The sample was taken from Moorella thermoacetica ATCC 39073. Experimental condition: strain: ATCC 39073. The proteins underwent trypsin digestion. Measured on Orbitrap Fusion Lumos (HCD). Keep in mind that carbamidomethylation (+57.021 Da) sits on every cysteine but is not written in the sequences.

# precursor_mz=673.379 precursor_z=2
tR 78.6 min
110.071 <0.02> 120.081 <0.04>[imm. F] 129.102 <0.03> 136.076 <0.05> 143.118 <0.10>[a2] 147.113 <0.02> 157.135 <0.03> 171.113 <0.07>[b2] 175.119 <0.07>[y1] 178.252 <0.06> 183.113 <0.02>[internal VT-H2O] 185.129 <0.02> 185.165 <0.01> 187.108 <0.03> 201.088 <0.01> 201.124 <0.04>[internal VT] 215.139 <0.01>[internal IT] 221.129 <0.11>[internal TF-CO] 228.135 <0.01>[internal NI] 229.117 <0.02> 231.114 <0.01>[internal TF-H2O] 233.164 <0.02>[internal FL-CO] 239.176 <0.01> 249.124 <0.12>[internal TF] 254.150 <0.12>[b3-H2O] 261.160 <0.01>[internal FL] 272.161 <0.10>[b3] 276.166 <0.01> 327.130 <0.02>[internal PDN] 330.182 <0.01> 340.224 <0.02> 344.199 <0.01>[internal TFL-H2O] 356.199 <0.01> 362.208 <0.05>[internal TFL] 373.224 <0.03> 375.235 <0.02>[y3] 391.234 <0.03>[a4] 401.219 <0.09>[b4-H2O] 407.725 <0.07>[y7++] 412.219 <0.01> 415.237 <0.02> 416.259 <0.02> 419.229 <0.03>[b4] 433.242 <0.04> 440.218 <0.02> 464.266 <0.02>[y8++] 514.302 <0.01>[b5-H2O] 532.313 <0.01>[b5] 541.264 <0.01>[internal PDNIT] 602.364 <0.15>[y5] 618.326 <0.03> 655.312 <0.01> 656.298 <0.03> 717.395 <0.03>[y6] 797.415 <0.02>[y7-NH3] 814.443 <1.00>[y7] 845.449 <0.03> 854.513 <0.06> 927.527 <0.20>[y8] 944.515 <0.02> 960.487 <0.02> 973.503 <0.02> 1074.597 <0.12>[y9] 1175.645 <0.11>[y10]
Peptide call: AVTFLPDNITVR, 0.99
PTMs: none | Chemical formula: C61H100N16O18 | Calculated monoisotopic mass: 1344.7402 Da | Explained intensity: 80% | Bonds covered: 8 of 11 | Neutral mass: 1344.743 Da | Specificity: one end was not made by the enzyme